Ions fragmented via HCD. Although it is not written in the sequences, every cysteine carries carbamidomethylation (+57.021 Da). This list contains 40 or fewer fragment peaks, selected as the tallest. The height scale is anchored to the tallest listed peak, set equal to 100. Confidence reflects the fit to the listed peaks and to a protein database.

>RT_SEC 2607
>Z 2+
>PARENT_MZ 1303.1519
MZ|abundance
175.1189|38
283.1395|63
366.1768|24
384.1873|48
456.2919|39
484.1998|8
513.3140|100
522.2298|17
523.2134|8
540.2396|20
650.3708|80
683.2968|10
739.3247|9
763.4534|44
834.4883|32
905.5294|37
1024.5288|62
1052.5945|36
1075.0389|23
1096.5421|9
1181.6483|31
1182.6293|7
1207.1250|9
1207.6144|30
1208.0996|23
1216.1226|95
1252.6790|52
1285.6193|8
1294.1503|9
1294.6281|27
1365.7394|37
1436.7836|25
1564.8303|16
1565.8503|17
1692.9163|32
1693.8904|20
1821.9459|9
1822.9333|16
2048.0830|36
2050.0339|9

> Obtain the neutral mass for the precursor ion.
The value is 2604.289 Da, the product of (m/z − 1.00728) and 2.

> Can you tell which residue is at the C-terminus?
It is arginine (R).

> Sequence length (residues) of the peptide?
It has 26 residues.

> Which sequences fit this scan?
* SSPGQTPEEGAQALAEFAALHGPALR (prob. 0.99)

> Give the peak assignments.
175.1189 y1 | 456.2919 y4 | 513.3140 y5 | 650.3708 y6 | 763.4534 y7 | 834.4883 y8 | 905.5294 y9 | 1052.5945 y10 | 1181.6483 y11 | 1252.6790 y12 | 1365.7394 y13 | 1436.7836 y14 | 1564.8303 y15 | 1692.9163 y17 | 1821.9459 y18 | 1024.5288 y20++ | 1075.0389 y21++ | 1216.1226 y24++ | 1207.1250 y24-H2O++ | 1207.6144 y24-NH3++ | 540.2396 b6-H2O | 1294.1503 prec-H2O++ | 1294.6281 prec-NH3++ | 283.1395 internal PGQ | 384.1873 internal PGQT | 484.1998 internal PEEGA